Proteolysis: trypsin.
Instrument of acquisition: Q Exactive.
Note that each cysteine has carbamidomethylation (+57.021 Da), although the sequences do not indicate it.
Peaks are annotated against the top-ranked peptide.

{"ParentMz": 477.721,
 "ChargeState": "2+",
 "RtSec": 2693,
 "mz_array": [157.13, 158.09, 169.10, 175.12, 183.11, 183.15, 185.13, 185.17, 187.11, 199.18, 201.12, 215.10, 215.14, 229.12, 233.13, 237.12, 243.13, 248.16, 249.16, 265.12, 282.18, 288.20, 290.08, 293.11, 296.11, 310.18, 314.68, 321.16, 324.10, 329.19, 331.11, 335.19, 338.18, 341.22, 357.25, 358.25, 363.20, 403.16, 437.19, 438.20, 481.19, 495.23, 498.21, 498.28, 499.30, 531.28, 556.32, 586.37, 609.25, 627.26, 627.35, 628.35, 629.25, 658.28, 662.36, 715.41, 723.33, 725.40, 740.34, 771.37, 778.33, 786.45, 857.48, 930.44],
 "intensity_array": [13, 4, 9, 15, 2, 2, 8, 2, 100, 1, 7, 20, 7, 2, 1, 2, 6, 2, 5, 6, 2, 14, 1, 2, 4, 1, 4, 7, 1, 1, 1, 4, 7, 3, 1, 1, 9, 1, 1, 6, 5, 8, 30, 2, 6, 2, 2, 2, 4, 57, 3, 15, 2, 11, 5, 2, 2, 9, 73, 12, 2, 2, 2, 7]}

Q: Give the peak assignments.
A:
- y1-NH3, 158.09
- y1, 175.12
- a2, 187.11
- b2, 215.10
- internal IE-CO, 215.14
- internal IE, 243.13
- internal EC, 290.08
- internal CY-CO, 296.11
- b3-H2O, 310.18
- y2-NH3, 321.16
- internal CY, 324.10
- y2, 338.18
- internal IEC, 403.16
- y3-NH3, 481.19
- y3, 498.21
- y4-H2O, 609.25
- y4, 627.26
- y5, 740.34

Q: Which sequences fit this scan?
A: DVIECYR
ID confidence: 99%
Next best: none